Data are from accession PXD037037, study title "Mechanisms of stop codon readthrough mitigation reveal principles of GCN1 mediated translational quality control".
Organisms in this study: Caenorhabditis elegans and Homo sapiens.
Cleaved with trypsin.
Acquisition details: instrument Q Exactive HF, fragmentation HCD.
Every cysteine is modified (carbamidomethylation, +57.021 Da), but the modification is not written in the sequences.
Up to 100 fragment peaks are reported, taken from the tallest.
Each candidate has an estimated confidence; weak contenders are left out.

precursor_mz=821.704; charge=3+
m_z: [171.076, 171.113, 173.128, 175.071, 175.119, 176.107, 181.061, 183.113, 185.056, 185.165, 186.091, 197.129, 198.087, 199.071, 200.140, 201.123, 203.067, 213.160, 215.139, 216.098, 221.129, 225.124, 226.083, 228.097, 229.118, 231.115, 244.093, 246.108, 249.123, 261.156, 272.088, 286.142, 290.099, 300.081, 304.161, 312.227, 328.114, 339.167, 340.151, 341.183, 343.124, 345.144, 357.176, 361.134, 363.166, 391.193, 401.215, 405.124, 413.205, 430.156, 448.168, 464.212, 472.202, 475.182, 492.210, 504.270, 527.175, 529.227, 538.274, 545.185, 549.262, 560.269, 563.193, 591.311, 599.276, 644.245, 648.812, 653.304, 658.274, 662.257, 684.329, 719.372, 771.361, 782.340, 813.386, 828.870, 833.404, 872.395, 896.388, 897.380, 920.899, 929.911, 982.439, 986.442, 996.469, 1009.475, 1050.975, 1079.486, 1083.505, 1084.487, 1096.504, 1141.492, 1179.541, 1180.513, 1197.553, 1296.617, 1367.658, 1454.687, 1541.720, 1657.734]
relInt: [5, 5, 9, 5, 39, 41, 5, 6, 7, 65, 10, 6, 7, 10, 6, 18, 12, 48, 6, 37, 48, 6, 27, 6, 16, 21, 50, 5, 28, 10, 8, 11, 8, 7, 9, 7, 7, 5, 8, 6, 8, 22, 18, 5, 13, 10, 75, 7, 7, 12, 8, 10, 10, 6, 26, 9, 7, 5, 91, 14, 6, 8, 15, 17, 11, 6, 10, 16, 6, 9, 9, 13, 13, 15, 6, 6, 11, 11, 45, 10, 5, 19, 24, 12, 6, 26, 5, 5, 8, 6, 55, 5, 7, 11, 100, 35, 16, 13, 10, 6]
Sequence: FTNELDSDSSAVTSLNEDHPER (confidence 0.99)
Monoisotopic mass: 2462.0834 Da
Share of listed intensity explained: 67%
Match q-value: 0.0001
Protein match: Innexin-2 (inx-2, Q9U3K5)
Protein positions: 358-379
Species: Caenorhabditis elegans
Observed mass: 2462.090 Da
Residues the ladder does not order: F1-T2
Annotation:
1197.553 → y10+
538.274 → y4+
401.215 → y3+
1096.504 → y9+
244.093 → int(NE)
221.129 → a2+
896.388 → y7+
175.119 → y1+
216.098 → int(TN)
1296.617 → y11+
249.123 → b2+
226.083 → int(NE-H2O)
1009.475 → y8+
492.210 → b4+
231.115 → b2-H2O+
929.911 → y17++
357.176 → int(NEL)
201.123 → int(VT)
653.304 → y5+
229.118 → int(LD)
1367.658 → y12+
782.340 → y6+
1454.687 → y13+
363.166 → b3+
771.361 → y14++
203.067 → int(DS)
986.442 → y18++
599.276 → y10++
1180.513 → y10-NH3+
872.395 → y16++
648.812 → y11++
1541.720 → y14+
472.202 → int(NELD)
464.212 → a4+
173.128 → int(VT-CO)
684.329 → y12++
304.161 → y2+
290.099 → int(SDS)
272.088 → int(SDS-H2O)
185.056 → int(DS-H2O)
405.124 → int(DSDS)
198.087 → int(TN-H2O)
1179.541 → y10-H2O+
228.097 → int(SSA-H2O)
183.113 → int(VT-H2O)
475.182 → b4-NH3+
828.870 → y15++
246.108 → int(SSA)
1079.486 → y9-NH3+
1050.975 → y19++
339.167 → int(NEL-H2O)
175.071 → int(SS)
361.134 → int(DSSA)
920.899 → y17-H2O++
171.113 → int(AV)